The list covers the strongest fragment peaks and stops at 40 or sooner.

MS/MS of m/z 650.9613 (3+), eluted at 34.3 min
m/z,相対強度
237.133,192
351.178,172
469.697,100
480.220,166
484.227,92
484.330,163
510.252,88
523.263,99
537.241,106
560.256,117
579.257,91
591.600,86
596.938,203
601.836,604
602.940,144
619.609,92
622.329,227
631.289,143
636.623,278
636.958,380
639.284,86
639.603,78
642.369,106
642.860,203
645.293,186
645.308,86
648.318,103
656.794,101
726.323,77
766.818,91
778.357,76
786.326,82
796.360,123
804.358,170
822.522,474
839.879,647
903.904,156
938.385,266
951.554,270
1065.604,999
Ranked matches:
#1 [Carbamyl]-TQATGHGVAFC[Carbamidomethyl]MHEYAK, uncertain
Fragment ions: [(510.252, "y(4)"), (778.357, "y(6)"), (938.385, "y(7)"), (469.697, "y(7)^2"), (656.794, "y(11)^2"), (804.358, "y(14)^2"), (839.879, "y(15)^2"), (560.256, "y(15)^3"), (903.904, "y(16)^2"), (602.940, "y(16)^3"), (639.284, "b(6)"), (351.178, "internal GHGV")]

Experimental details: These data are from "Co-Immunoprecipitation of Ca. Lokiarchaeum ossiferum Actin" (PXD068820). organism=Candidatus Lokiarchaeum ossiferum. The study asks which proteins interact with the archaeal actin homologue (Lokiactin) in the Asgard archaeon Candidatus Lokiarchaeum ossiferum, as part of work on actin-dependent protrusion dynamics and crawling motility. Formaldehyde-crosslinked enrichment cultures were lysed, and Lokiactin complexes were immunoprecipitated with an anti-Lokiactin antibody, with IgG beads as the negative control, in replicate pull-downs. Conditions of this sample: material: formaldehyde-crosslinked cell lysate; treatment: IgG beads (control); extract: immunoprecipitation, on-bead digest. Proteolytic enzyme: trypsin. Measured on timsTOF HT.